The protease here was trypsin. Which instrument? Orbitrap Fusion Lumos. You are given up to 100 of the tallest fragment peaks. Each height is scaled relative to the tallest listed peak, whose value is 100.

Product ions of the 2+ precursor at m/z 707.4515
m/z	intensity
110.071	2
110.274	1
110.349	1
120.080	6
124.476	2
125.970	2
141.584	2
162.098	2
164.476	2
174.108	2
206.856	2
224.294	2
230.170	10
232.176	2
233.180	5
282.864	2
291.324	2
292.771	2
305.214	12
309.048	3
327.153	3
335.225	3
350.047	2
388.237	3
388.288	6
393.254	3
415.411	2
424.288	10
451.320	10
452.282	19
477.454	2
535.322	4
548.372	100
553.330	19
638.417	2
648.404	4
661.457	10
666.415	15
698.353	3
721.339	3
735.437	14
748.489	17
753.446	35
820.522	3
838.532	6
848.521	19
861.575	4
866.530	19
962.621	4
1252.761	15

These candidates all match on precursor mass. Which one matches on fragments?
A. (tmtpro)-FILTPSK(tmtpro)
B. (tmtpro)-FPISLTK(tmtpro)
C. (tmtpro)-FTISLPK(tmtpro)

(C)
Matched b and y ions stand at 3 for A, 3 for B and 11 for C.

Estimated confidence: 99%
Fragment ions: 120.080 = immonium F, 305.214 = intact tag, 424.288 = a(1), 451.320 = y(1), 452.282 = b(1), 535.322 = b(2)-H2O, 548.372 = y(2), 553.330 = b(2), 638.417 = a(3), 648.404 = b(3)-H2O, 661.457 = y(3), 666.415 = b(3), 735.437 = b(4)-H2O, 748.489 = y(4), 753.446 = b(4), 838.532 = a(5), 848.521 = b(5)-H2O, 861.575 = y(5), 866.530 = b(5), 962.621 = y(6)